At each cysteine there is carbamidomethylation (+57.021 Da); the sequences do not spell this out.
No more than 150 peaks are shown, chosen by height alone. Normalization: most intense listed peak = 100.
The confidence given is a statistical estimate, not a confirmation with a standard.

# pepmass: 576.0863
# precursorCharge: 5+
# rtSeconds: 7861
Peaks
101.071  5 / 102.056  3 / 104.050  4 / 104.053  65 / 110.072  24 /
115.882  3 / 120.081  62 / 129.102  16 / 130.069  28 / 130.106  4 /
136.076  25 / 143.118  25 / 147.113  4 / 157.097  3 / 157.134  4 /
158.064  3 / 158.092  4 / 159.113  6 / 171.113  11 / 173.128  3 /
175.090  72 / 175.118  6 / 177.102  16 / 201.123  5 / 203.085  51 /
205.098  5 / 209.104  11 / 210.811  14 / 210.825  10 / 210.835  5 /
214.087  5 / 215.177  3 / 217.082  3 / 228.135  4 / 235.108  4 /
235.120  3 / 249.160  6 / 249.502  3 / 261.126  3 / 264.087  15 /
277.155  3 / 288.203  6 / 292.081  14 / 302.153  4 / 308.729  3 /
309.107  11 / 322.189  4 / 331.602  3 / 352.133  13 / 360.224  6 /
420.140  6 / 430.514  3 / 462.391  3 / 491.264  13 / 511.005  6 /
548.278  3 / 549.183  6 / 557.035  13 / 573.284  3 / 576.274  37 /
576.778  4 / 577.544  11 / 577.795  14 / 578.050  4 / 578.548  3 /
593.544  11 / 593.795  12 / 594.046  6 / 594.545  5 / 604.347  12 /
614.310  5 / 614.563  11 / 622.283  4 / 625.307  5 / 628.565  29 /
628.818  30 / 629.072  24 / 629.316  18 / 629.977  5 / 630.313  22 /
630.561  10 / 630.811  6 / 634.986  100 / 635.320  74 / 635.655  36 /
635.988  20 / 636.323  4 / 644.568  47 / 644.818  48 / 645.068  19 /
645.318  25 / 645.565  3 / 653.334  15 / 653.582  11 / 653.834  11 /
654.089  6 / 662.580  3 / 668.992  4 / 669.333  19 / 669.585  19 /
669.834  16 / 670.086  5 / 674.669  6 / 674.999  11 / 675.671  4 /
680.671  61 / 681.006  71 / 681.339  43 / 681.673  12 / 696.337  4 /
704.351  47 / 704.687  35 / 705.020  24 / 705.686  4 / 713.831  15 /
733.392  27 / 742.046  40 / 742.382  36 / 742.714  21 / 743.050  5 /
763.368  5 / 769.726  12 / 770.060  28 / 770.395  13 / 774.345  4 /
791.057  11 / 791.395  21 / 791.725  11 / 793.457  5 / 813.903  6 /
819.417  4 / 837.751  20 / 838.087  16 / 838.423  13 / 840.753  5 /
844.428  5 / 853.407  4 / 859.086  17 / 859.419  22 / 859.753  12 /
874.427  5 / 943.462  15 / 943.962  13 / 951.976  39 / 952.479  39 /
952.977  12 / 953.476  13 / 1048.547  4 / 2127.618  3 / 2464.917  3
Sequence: MAVGFM[+15.9949]LAHPYGFTRVMSSYRWPR 90%
Elemental formula: C132H194N36O31S3
Calculated mass: 2875.3873 Da
Precursor mass error: +2.7 ppm
Backbone bonds with an ion: 9 of 23
Precursor neutral mass: 2875.395 Da
Residues the ladder does not order: M1-A2, G4-F5, P10-Y11, G12-P23
Identified fragments: 175.12 y1, 548.28 y13^3+, 951.98 y15^2+, 634.99 y15^3+, 680.67 y16^3+, 704.35 y17^3+, 742.05 y18^3+, 791.06 y19^3+, 859.09 y21^3+, 203.09 b2, 302.15 b3, 158.09 y1-17, 943.46 y15-17^2+, 175.09 a2, 129.10 internal-VG-28, 143.12 internal-AV-28, 157.10 internal-VG, 171.11 internal-AV, 177.10 internal-GF-28, 205.10 internal-GF, 209.10 internal-AH, 228.14 internal-AVG, 235.12 internal-HP, 261.13 internal-M[+15.9949]L, 322.19 internal-LAH, 352.13 internal-GFM[+15.9949], 104.05 imm. M, 110.07 imm. H, 120.08 imm. F, 136.08 imm. Y, 130.11 internal-VG-28 iso1, 635.32 y15^3+ iso1, 635.66 y15^3+ iso2, 635.99 y15^3+ iso3, 681.01 y16^3+ iso1, 681.34 y16^3+ iso2, 681.67 y16^3+ iso3, 704.69 y17^3+ iso1, 705.02 y17^3+ iso2, 742.38 y18^3+ iso1, 742.71 y18^3+ iso2, 743.05 y18^3+ iso3, 791.40 y19^3+ iso1, 791.73 y19^3+ iso2, 859.42 y21^3+ iso1, 859.75 y21^3+ iso2, 943.96 y15-17^2+ iso1, 952.48 y15^2+ iso1, 952.98 y15^2+ iso2, 953.48 y15^2+ iso3

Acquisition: This sample is of Homo sapiens origin. The sample: material: stimulated saliva; extract: LysC and trypsin digest; method: nano-LC C18 reversed phase, Q Exactive HF, top12 DDA HCD. The enzyme used for digestion was trypsin. Fragmentation = HCD.